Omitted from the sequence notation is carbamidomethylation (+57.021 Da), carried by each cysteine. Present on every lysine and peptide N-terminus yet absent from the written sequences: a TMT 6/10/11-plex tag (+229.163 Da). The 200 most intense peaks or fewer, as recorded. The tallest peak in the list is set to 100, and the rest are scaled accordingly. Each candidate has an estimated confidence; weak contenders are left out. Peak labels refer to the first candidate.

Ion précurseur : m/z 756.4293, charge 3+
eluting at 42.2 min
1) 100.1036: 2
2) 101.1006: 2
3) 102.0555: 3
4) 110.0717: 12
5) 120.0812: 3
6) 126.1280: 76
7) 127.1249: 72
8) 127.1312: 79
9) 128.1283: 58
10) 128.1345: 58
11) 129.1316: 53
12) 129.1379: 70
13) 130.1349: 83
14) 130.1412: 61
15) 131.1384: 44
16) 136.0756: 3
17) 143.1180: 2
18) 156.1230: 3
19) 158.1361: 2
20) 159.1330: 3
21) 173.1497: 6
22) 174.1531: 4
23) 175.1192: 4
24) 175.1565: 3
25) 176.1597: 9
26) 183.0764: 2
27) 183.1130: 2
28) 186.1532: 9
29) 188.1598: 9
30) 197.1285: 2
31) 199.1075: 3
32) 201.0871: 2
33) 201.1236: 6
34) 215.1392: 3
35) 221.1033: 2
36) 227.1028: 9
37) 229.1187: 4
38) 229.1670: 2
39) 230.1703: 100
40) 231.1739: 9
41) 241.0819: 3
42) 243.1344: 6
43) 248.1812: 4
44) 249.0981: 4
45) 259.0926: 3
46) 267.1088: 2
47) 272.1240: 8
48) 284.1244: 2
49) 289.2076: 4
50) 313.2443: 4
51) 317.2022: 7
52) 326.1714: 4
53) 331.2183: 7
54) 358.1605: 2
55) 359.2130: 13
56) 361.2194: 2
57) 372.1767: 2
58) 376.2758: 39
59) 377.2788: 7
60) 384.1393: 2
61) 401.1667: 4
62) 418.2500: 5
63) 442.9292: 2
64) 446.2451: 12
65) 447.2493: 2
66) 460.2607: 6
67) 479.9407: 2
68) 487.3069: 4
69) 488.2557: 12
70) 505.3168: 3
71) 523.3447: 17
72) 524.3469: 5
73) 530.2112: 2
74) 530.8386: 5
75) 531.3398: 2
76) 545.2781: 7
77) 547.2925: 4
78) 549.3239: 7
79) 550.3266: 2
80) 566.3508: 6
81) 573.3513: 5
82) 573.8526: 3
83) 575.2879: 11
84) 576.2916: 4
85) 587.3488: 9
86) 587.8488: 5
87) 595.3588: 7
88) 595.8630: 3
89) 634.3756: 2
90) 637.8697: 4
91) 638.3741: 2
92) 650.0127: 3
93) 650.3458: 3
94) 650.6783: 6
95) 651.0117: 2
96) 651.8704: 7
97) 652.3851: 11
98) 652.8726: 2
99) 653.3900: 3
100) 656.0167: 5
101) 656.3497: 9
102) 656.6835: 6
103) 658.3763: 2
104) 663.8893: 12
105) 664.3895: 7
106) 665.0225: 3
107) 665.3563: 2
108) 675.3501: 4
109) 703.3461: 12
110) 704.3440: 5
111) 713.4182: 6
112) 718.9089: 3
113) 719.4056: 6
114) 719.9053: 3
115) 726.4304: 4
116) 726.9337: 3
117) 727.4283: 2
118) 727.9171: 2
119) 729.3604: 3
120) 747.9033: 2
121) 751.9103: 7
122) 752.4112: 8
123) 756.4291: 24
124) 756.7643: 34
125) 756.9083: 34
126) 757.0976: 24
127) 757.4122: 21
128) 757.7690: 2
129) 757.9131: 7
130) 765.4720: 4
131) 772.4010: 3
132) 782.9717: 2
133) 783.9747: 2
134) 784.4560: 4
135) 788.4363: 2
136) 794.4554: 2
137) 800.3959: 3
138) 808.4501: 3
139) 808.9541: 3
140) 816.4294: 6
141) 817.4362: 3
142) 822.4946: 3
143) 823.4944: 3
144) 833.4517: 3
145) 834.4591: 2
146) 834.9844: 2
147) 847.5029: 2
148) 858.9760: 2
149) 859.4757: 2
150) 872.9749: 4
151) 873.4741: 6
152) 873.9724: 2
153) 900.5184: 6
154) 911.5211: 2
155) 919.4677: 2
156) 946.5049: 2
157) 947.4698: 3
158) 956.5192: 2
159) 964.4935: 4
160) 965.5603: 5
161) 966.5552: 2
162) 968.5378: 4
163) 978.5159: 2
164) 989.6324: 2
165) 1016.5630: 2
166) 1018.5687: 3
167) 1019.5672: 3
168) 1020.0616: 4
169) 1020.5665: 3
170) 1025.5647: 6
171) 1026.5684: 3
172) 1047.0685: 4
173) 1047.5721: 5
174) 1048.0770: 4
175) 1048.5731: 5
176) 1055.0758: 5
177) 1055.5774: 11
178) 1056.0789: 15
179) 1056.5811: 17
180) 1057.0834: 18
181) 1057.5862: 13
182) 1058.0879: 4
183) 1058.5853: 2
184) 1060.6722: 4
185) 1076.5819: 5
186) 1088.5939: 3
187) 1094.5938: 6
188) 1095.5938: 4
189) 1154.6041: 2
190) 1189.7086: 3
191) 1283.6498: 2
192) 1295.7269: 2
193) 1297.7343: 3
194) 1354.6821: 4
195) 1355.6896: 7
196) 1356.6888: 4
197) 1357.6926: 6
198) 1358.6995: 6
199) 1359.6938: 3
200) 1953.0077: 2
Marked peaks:
y1 +K: 376.28
y2 +F: 523.34
y3 +E: 652.39
y4 +I: 765.47
y5 +G: 822.49
y6 +E(me): 965.56
y7 +E: 1094.59
y8++ +K: 726.43
y9++ +L: 782.97
y11++ +EQ: 911.52
b1 +S: 317.20
b2 +E: 446.25
b3 +E: 575.29
b4 +Q: 703.35
b5 +L: 816.43
b6++ +K: 587.35
b7++ +E: 651.87
b9++ +E(me)G: 751.91
b10++ +I: 808.45
b11++ +E: 872.97
b12++ +F: 946.50
y3-H2O: 634.38
y7-H2O: 1076.58
a1: 289.21
a2: 418.25
a3: 547.29
a4: 675.35
a5: 788.44
prec+++: 756.43
imm(E): 102.06
imm(F): 120.08
intact tag: 230.17
reporter ion: 126.13
reporter ion: 127.12
reporter ion: 127.13
reporter ion: 128.13
reporter ion: 128.13
reporter ion: 129.13
reporter ion: 129.14
reporter ion: 130.13
reporter ion: 130.14
reporter ion: 131.14
intact tag iso1: 231.17
y1 iso1: 377.28
b2 iso1: 447.25
y2 iso1: 524.35
b3 iso1: 576.29
b6++ iso1: 587.85
y3 iso1: 653.39
b4 iso1: 704.34
y8++ iso1: 726.93
b9++ iso1: 752.41
prec+++ iso1: 756.76
prec+++ iso2: 757.10
b10++ iso1: 808.95
b5 iso1: 817.44
y5 iso1: 823.49
b11++ iso1: 873.47
b11++ iso2: 873.97
y6 iso1: 966.56
y7 iso1: 1095.59
Best candidate: SEEQLKEE(me)GIEFK
ID confidence: high, 90%
PTMs: methylation on E8
Monoisotopic mass: 2266.2665 Da
Error: -0.2 ppm
Matched intensity: 63%
Backbone bonds with an ion: 12 of 12
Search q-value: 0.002
From protein: Dihydrolipoyl dehydrogenase, mitochondrial (Dld, O08749)
Protein positions: 405-417
Protein's organism: Mus musculus
Neutral mass: 2266.266 Da

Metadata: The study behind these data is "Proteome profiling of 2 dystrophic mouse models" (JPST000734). The sample was prepared from Mus musculus. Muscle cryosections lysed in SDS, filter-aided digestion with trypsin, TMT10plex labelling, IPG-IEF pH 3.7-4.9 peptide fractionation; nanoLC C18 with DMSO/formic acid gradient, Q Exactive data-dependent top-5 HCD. The sample: strain: C57BL/6 background; material: tibialis anterior muscle; health: mixed: healthy and Duchenne muscular dystrophy models; time: 80 weeks of age; multiplexed genotypes: wild type, mdx, mdx52 (3 mice each); fraction: IEF fraction 47. Digestion enzyme: trypsin. Mass spectrometer Q Exactive, fragmentation HCD.